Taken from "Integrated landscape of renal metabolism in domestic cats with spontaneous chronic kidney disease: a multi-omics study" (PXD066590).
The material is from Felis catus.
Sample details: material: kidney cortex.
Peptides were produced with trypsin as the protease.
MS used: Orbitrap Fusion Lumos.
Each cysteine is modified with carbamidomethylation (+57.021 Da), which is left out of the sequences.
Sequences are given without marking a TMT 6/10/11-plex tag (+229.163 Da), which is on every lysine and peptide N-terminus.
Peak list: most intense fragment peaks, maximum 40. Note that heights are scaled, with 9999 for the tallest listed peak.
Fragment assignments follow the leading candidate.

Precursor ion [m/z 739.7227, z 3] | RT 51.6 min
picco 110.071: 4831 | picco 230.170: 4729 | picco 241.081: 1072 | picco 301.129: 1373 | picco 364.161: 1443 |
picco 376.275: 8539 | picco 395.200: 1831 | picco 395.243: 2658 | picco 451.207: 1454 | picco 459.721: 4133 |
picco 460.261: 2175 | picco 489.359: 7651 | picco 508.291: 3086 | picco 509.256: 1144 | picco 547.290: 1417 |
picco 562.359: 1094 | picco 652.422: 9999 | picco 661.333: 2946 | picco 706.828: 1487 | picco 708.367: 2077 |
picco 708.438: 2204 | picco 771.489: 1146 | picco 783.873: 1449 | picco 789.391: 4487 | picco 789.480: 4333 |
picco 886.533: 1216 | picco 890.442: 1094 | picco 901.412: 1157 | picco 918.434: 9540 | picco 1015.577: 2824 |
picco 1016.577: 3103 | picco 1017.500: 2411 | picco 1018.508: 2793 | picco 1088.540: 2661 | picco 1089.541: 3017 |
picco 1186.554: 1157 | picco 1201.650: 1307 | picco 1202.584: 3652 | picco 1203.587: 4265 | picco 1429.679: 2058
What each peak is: 376.275 -> y1+, 489.359 -> y2+, 652.422 -> y3+, 789.480 -> y4+, 395.243 -> y4++, 1015.577 -> y6+, 508.291 -> y6++, 460.261 -> b2+, 547.290 -> b3+, 661.333 -> b4+, 789.391 -> b5+, 918.434 -> b6+, 1017.500 -> b7+, 1088.540 -> b8+, 1202.584 -> b9+, 901.412 -> b6-NH3+, 890.442 -> a6+, 301.129 -> int HY, 364.161 -> int PEH, 110.071 -> imm. H, 230.170 -> tag ion, 1016.577 -> y6+ iso1, 1018.508 -> b7+ iso1, 1089.541 -> b8+ iso1, 1203.587 -> b9+ iso1
Top hit: TESNQEVANPEHYIK
ID confidence: 99%
Chemical formula: C91[13C]8H155N23[15N]2O32
Monoisotopic mass: 2216.1479 Da
Share of listed intensity explained: 79%
Bond coverage: 12 of 14
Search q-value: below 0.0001
Species: Felis catus
Precursor neutral mass: 2216.146 Da
Residues the ladder does not order: T1-E2, P10-E11